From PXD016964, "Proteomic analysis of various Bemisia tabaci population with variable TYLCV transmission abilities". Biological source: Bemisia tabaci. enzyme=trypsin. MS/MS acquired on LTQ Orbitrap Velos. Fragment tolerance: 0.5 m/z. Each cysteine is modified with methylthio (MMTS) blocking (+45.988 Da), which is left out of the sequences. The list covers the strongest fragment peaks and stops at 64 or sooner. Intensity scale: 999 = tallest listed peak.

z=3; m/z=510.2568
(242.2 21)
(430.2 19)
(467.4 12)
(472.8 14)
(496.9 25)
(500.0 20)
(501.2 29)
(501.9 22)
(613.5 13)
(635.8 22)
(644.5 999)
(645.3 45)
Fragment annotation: 644.5 (y10++), 242.2 (b2)
Sequence: LKPQEEKNEEER (fairly high, 90%)
Formula: C63H105N19O25; Cleavages seen: 1 of 11; Protein's organism: Bemisia tabaci; Observed mass: 1527.749 Da; Stretches of unproven order: L1-K2, P3-R12